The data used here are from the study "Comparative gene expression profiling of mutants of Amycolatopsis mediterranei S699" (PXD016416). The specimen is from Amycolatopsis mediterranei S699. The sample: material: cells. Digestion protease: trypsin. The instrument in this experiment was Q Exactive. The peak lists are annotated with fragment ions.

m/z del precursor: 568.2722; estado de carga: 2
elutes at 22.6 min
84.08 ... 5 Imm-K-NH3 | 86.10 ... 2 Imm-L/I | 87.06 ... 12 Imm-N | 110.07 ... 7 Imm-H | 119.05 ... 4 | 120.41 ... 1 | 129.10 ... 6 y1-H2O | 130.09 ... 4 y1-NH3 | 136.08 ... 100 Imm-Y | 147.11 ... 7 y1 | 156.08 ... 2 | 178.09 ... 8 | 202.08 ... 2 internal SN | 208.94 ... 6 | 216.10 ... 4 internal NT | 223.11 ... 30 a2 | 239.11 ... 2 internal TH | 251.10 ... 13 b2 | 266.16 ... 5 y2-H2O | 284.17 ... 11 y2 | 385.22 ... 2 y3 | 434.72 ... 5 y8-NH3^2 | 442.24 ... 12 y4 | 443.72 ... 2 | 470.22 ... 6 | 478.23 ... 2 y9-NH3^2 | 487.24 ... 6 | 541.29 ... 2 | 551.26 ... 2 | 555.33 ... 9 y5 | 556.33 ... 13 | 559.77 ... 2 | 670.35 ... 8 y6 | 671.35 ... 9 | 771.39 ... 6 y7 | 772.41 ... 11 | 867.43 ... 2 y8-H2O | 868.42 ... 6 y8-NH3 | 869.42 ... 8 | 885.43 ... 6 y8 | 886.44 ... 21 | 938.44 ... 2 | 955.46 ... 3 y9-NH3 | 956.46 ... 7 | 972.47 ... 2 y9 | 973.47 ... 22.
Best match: YSNTDLGTHK
ID confidence: 99%
Calculated mass: 1134.5306 Da | Explained intensity: 67% | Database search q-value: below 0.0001 | Protein match: Acetolactate synthase (RAM_08560, A0A9R0NT73) | Position in protein: 491-500 | Species: Amycolatopsis mediterranei | Residues whose order the peaks leave open: none